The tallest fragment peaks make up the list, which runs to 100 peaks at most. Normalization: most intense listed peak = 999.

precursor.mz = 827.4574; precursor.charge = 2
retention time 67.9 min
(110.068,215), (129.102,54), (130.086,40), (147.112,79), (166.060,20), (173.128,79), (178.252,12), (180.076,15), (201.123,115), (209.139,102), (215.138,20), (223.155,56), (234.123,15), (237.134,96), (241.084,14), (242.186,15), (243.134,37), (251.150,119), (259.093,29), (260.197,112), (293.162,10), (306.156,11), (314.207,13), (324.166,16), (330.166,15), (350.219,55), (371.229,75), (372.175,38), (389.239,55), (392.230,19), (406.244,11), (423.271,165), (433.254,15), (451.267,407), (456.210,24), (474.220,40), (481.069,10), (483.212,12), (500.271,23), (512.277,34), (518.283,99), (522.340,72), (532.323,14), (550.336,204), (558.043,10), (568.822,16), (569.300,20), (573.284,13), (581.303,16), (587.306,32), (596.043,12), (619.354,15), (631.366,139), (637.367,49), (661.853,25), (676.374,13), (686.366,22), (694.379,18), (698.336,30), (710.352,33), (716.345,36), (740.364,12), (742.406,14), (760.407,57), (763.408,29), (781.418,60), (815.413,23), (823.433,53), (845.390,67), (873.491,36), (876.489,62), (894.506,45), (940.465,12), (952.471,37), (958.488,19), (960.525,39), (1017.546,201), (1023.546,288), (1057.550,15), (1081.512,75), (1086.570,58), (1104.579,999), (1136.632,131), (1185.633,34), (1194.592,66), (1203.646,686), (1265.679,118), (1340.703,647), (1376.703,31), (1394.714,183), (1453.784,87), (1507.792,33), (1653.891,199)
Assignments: 147.112 [y1] | 260.197 [y2] | 389.239 [y3] | 518.283 [y4] | 631.366 [y5] | 760.407 [y6] | 873.491 [y7] | 960.525 [y8] | 1017.546 [y9] | 1104.579 [y10] | 1203.646 [y11] | 1340.703 [y12] | 1453.784 [y13] | 201.123 [b2] | 314.207 [b3] | 451.267 [b4] | 550.336 [b5] | 637.367 [b6] | 781.418 [b8] | 894.506 [b9] | 1023.546 [b10] | 512.277 [b10++] | 1136.632 [b11] | 568.822 [b11++] | 1265.679 [b12] | 1394.714 [b13] | 1507.792 [b14] | 129.102 [y1-H2O] | 130.086 [y1-NH3] | 242.186 [y2-H2O] | 371.229 [y3-H2O] | 500.271 [y4-H2O] | 1086.570 [y10-H2O] | 1185.633 [y11-H2O] | 661.853 [y12-H2O++] | 433.254 [b4-H2O] | 532.323 [b5-H2O] | 619.354 [b6-H2O] | 676.374 [b7-H2O] | 763.408 [b8-H2O] | 876.489 [b9-H2O] | 1376.703 [b13-H2O] | 173.128 [a2] | 423.271 [a4] | 522.340 [a5] | 209.139 [internal HV-CO] | 215.138 [internal LE-CO] | 223.155 [internal LH-CO] | 237.134 [internal HV] | 241.084 [internal EE-H2O] | 243.134 [internal LE] | 251.150 [internal LH] | 259.093 [internal EE] | 306.156 [internal HVS-H2O] | 324.166 [internal HVS] | 330.166 [internal SLE] | 350.219 [internal LHV] | 372.175 [internal ELE]
Ranking:
1) SLLHVSGSLELEELK 0.99
Mods: none; Elemental formula: C73H124N18O25; Explained intensity: 84%; Backbone bonds with an ion: 13 of 14; Protein: Transketolase (tkt, P66962); Protein's organism: Staphylococcus aureus; Observed mass: 1652.900 Da; Termini: one end was not made by the enzyme; Order taken from the database: S1-L2

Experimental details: Sample: Staphylococcus aureus. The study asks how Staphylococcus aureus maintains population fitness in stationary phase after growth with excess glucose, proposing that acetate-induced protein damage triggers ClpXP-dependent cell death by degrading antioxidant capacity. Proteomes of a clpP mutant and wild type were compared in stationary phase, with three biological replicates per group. The digest was prepared with trypsin. The mass spectrometer used for acquisition was Orbitrap Fusion Lumos.